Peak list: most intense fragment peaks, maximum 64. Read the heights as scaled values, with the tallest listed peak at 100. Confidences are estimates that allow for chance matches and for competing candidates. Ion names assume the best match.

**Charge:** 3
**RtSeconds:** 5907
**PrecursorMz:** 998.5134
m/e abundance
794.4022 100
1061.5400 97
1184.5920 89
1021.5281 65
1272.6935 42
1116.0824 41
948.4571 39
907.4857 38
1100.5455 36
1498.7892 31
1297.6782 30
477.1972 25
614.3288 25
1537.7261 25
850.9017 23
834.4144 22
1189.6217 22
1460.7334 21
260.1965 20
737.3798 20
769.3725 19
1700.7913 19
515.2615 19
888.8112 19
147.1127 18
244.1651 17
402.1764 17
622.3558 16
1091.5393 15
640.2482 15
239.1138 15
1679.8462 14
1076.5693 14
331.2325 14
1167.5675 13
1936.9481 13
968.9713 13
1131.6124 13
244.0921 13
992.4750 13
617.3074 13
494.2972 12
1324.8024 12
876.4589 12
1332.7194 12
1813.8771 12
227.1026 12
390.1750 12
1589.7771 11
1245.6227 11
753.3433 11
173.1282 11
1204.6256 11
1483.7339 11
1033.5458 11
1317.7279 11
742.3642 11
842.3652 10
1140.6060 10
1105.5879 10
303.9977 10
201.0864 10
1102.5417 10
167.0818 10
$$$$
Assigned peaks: 147.1127 = y1 +K, 244.1651 = y2 +P, 1140.6060 = y21^2, 888.8112 = y25^3, 201.0864 = b2 +EA, 1245.6227 = b24-H2O^2
First choice: EAEPSVTTSEAVVDLSSLTNVQHLELPK (weak)

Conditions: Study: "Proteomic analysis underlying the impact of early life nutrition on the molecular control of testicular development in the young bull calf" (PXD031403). Sample organism: Bos taurus. The sample: material: testes parenchyma. Proteolytic enzyme: trypsin. Fragmentation: HCD; instrument: Q Exactive.